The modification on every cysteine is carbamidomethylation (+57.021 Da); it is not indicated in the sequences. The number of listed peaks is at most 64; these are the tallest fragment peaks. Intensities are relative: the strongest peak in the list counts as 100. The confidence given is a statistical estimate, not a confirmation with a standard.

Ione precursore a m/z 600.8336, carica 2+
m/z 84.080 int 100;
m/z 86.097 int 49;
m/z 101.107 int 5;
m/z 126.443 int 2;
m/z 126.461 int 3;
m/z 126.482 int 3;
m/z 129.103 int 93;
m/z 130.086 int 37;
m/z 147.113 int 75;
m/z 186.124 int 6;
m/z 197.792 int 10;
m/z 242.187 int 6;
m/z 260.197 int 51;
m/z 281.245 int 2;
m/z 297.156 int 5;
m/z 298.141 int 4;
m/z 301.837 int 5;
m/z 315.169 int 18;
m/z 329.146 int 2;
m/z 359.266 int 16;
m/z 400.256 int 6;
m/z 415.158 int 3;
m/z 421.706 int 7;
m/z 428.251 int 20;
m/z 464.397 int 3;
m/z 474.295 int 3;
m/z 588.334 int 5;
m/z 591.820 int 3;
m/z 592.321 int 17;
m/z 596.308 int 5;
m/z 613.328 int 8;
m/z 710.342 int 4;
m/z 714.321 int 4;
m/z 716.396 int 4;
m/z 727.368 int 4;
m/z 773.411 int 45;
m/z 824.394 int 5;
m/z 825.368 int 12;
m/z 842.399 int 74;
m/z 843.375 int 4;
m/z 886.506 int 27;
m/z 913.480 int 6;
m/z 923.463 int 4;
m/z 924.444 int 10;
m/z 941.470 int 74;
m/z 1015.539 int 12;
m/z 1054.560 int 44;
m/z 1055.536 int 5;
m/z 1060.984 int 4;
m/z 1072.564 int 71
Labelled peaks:
y1 +K: 147.113
y2 +I: 260.197
y3 +V: 359.266
y4 +D: 474.295
y5 +N: 588.334
y6 +Q: 716.396
y7 +G: 773.411
y8 +L: 886.506
y9 +E: 1015.539
y10 +G: 1072.564
b2 +KG: 186.124
b3 +E: 315.169
b4 +L: 428.251
b6 +GQ: 613.328
b7 +N: 727.368
b8 +D: 842.399
b8++: 421.706
b9 +V: 941.470
b10 +I: 1054.560
y1-H2O: 129.103
y1-NH3: 130.086
y2-H2O: 242.187
y10-NH3: 1055.536
b3-H2O: 297.156
b3-NH3: 298.141
b6-NH3: 596.308
b7-NH3: 710.342
b8-H2O: 824.394
b8-NH3: 825.368
b9-H2O: 923.463
b9-NH3: 924.444
a1: 101.107
a4: 400.256
a9: 913.480
precursor-H2O++: 591.820
precursor-NH3++: 592.321
internal NDV: 329.146
internal GQND: 415.158
K-NH3 immonium: 84.080
L/I immonium: 86.097
Candidates, best first: {"KGELGQNDVIK": 0.99}
Elemental formula: C51H89N15O18
Calculated monoisotopic mass: 1199.6510 Da
Error: +1.4 ppm
Intensity explained: 96%
Residues whose order the peaks leave open: none

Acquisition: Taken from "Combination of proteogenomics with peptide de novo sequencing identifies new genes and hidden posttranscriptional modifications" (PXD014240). The sample material stems from Sordaria macrospora. The sample: strain: R19027 (wild type); genotype: wild type; genome: PRJNA391581; material: mycelium; time: 7 days; medium: BMM liquid medium; method: trypsin digestion, pH 8. For digestion, trypsin was used.